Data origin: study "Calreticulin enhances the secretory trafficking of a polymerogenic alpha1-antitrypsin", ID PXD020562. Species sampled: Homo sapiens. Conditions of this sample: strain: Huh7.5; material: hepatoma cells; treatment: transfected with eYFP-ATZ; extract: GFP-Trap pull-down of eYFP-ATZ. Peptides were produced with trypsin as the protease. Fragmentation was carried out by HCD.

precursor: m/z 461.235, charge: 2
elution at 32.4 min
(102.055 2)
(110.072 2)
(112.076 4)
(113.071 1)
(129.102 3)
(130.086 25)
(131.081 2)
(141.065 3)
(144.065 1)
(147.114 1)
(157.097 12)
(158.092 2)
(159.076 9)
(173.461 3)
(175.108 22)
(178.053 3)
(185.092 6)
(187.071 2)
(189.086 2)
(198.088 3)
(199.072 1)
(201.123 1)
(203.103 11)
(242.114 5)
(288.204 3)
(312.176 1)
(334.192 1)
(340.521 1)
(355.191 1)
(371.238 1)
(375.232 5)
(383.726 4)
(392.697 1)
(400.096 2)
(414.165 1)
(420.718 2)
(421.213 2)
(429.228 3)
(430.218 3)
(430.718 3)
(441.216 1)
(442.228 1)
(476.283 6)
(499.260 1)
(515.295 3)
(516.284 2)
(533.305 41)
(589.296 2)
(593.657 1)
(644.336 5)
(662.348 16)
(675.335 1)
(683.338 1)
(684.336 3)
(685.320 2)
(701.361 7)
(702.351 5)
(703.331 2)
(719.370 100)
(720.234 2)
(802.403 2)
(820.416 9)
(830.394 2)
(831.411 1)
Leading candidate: TTGEGTSLR, very high, 99%
PTMs: none
Calculated mass: 920.4563 Da
Share of listed intensity explained: 70%
Bonds covered: 7 of 8
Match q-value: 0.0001
Species: Homo sapiens
Neutral mass: 920.455 Da
Order not fixed by the main ion series: L8-R9
Peak identities:
ion	m/z
y2	288.204
y3	375.232
y4	476.283
y5	533.305
y6	662.348
y7	719.370
y8	820.416
b2	203.103
y1-NH3	158.092
y5-H2O	515.295
y5-NH3	516.284
y6-H2O	644.336
y7-H2O	701.361
y8-H2O	802.403
b2-H2O	185.092
b3-H2O	242.114
a2	175.108
TG-CO internal	131.081
TG-H2O internal	141.065
TG internal	159.076
GE internal	187.071
TS internal	189.086
SL internal	201.123
imm. E	102.055